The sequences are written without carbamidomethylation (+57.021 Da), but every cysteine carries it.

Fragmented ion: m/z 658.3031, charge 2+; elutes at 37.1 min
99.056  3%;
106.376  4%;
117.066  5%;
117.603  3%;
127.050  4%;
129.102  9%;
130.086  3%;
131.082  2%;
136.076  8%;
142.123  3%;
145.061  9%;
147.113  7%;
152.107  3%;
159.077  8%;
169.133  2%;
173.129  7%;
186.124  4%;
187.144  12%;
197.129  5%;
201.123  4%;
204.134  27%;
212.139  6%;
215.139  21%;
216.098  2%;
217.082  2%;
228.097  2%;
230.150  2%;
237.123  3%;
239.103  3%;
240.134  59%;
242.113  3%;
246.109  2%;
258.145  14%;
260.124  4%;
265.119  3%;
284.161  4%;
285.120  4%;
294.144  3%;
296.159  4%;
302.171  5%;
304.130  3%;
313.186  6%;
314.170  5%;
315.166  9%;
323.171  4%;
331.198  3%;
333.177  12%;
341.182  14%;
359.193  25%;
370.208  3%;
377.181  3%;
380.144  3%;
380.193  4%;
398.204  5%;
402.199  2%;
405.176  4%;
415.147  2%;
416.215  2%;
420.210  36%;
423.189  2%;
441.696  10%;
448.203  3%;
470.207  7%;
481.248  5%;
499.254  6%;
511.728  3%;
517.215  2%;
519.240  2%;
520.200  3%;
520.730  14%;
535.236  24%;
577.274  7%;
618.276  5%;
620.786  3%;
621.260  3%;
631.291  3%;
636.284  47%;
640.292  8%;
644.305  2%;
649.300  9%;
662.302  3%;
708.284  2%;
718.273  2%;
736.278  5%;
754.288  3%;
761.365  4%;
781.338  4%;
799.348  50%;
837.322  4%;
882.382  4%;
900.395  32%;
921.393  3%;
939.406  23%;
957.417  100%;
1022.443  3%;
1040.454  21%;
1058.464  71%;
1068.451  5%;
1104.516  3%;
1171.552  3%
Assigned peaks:
117.066: a2
127.050: b2-H2O
129.102: y1-H2O
130.086: y1-NH3
131.082: internal TG-CO
136.076: immonium Y
145.061: b2
147.113: y1
159.077: internal TG
173.129: internal SL-CO
186.124: y2-H2O
187.144: internal LT-CO
197.129: internal LT-H2O
201.123: internal SL
204.134: y2
215.139: internal LT
217.082: internal TD
230.150: a3
237.123: internal TY-CO
240.134: b3-H2O
242.113: internal TGT-H2O
258.145: b3
260.124: internal TGT
265.119: internal TY
284.161: internal SLT-H2O
302.171: internal SLT
315.166: y3-H2O
331.198: a4
333.177: y3
341.182: b4-H2O
359.193: b4
380.144: internal YTD
398.204: b5-H2O
402.199: y4-H2O
416.215: b5
420.210: y4
423.189: internal TGTY
441.696: y8-H2O^2
470.207: y9-H2O^2
499.254: b6-H2O
520.730: y10-H2O^2
535.236: y5
577.274: y11-H2O^2
618.276: y6-H2O
620.786: y12-H2O^2
636.284: y6
649.300: p-H2O^2
781.338: y7-H2O
799.348: y7
882.382: y8-H2O
900.395: y8
939.406: y9-H2O
957.417: y9
1040.454: y10-H2O
1058.464: y10
1171.552: y11
Proposed peptide: GSLTGTYTDSEGK
Assignment confidence: firm
Chemical formula: C54H86N14O24
Theoretical neutral mass: 1314.5939 Da
Precursor mass error: -1.7 ppm
Cleavages seen: 11 of 12
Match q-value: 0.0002
Protein match: Alpha-xylosidase (PBR_1772, D8DW61)
Order taken from the database: G1-S2

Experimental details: Material from Segatella baroniae B14 was analysed. Sample details: strain: B14; material: cells; medium: M2-B. The digest was prepared with trypsin. Instrument: Q Exactive HF, HCD.